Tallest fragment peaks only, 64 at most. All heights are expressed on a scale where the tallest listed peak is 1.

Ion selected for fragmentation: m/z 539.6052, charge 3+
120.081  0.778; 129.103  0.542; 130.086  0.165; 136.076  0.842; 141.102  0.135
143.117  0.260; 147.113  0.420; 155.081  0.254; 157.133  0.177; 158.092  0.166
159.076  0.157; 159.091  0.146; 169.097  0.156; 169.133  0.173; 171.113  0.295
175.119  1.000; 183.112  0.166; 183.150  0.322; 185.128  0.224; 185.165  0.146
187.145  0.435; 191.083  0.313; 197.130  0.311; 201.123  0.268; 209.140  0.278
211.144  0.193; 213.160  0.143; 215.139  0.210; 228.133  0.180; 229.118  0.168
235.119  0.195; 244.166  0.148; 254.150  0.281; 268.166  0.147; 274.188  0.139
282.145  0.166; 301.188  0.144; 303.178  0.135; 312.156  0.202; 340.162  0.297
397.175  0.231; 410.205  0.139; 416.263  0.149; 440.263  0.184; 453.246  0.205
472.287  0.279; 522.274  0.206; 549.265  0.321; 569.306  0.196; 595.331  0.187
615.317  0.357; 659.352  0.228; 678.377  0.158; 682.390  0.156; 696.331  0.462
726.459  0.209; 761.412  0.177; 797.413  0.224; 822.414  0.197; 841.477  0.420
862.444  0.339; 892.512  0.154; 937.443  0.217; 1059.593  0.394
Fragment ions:
* 175.12 = y1 +R
* 303.18 = y2 +Q
* 416.26 = y3 +I
* 659.35 = y5 +NE
* 822.41 = y6 +Y
* 937.44 = y7 +D
* 169.10 = b2 +PA
* 340.16 = b4 +GN
* 453.25 = b5 +I
* 158.09 = y1-NH3
* 141.10 = a2
* 136.08 = Imm-Y
Leading candidate: PAGNINIDYNEIQR, probability 99%
PTMs: none | Monoisotopic mass: 1615.7954 Da | Precursor mass error: -1.0 ppm | Backbone bonds with an ion: 9 of 13 | Source protein: Proteins of 100 residues with WXG (SRIMR7_31020, A0ABY3ZDS8) | Location: 2-15 | Order not shown by the fragments: P1-A2, G3-N4, N6-I7, N10-E11

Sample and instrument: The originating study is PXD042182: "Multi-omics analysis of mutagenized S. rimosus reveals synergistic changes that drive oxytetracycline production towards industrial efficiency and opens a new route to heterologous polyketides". Material from Streptomyces rimosus subsp. rimosus was analysed. Experimental condition: material: cells. Protease used: trypsin. The instrument used was Q Exactive HF. The peak lists were processed by MaxQuant, which moves fragments of known charge to their 1+ m/z.